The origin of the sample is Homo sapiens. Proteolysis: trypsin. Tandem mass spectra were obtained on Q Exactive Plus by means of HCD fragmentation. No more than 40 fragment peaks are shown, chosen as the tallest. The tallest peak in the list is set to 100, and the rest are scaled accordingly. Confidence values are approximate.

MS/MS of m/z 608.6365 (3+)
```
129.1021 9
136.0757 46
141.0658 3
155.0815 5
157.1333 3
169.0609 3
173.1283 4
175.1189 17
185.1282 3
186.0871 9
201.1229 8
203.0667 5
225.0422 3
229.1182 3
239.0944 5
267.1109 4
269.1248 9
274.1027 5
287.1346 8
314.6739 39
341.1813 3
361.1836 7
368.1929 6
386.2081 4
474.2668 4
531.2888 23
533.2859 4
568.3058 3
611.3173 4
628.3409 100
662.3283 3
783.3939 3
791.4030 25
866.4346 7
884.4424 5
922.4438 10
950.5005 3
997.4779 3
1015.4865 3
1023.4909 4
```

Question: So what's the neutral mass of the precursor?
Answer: 1822.888 Da. Working: subtract the proton mass 1.00728 from the m/z, then multiply by 3.

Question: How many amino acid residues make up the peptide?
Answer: Residues: 18.

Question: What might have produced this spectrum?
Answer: ANTVLSGGTTMYPGIADR
Confidence: very strong, 99%
Next best: n/a

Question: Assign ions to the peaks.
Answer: 136.0757 (Y immonium), 155.0815 (PG internal), 157.1333 (IA-CO internal), 169.0609 (b2-NH3), 173.1283 (TV-CO internal), 175.1189 (y1), 185.1282 (IA internal), 186.0871 (b2), 201.1229 (TV internal), 269.1248 (b3-H2O), 287.1346 (b3), 314.6739 (y6^2), 361.1836 (y3), 368.1929 (b4-H2O), 474.2668 (y4), 531.2888 (y5), 568.3058 (b6-H2O), 611.3173 (y6-NH3), 628.3409 (y6), 783.3939 (b9-H2O), 791.4030 (y7), 884.4424 (b10-H2O), 922.4438 (y8), 1015.4865 (b11-H2O), 1023.4909 (y9)

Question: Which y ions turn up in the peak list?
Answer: y1, y3, y4, y5, y6, y7, y8 and y9.

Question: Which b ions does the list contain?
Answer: b2 and b3.